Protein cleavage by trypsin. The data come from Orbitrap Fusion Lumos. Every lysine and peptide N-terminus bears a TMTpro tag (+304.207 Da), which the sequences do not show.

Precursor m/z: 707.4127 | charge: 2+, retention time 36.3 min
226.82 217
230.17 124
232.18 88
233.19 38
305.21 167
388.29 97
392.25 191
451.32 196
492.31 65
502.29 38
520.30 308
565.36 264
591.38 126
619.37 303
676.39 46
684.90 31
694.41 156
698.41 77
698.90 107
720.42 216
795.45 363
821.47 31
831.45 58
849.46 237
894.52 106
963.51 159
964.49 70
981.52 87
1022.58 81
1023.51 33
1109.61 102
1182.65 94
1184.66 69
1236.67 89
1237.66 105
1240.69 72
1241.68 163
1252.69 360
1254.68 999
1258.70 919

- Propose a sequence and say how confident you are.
  SQVTENK (confidence 99%)

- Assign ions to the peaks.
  {"y4": 795.45, "b2": 520.30, "b3": 619.37, "y2": 565.36, "b5": 849.46, "b4": 720.42, "y1": 451.32, "b1": 392.25, "intact tag": 305.21, "b6": 963.51, "y3": 694.41, "a3": 591.38, "precursor-NH3 2+": 698.90, "y5": 894.52, "y6": 1022.58, "precursor-H2O 2+": 698.41, "a2": 492.31, "b5-H2O": 831.45, "y3-H2O": 676.39, "b2-H2O": 502.29, "a5": 821.47}

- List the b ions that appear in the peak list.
  b1, b2, b3, b4, b5 and b6.

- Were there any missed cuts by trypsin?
  It has none.

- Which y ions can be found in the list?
  y1, y2, y3, y4, y5 and y6.